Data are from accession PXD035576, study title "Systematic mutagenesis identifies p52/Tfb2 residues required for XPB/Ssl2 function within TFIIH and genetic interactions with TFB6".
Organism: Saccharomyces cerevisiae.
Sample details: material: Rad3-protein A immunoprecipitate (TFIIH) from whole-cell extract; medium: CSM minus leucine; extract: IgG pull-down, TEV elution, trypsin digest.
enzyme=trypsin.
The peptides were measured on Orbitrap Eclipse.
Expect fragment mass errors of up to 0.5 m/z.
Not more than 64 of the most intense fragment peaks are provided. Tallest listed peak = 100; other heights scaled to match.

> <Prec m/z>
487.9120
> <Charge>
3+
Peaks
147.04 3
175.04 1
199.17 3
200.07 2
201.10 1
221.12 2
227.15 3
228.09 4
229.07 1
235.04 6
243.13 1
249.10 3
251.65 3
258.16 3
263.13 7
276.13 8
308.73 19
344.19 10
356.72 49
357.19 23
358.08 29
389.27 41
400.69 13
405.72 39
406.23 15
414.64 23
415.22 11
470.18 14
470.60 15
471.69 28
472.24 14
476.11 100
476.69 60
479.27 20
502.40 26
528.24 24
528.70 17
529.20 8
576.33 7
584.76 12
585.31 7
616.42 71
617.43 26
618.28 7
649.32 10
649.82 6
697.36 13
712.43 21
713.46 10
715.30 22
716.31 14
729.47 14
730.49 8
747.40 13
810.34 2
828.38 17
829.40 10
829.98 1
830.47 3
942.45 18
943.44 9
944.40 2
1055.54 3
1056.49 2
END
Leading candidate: EDSHYTLNLIEK
Estimated confidence: almost certain, 99%
Modifications: none
Molecular formula: C64H100N16O23
Precursor error: -0.4 ppm
Cleavages seen: 7 of 11
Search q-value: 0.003
Protein match: Putative ATP-dependent RNA helicase YLR419W (YLR419W, Q06698)
Protein positions: 448-459
Protein's organism: Saccharomyces cerevisiae
Annotation: 147.04 y1 | 276.13 y2 | 389.27 y3 | 502.40 y4 | 251.65 y4^2 | 616.42 y5 | 308.73 y5^2 | 729.47 y6 | 235.04 b4^2 | 258.16 y2-H2O | 712.43 y6-NH3 | 227.15 b2-H2O | 715.30 b6-H2O | 358.08 b6-H2O^2 | 828.38 b7-H2O | 414.64 b7-H2O^2 | 942.45 b8-H2O | 471.69 b8-H2O^2 | 1055.54 b9-H2O | 528.24 b9-H2O^2 | 649.32 b11-H2O^2 | 617.43 y5+i | 713.46 y6-NH3+i | 730.49 y6+i | 829.40 b7-H2O+i | 943.44 b8-H2O+i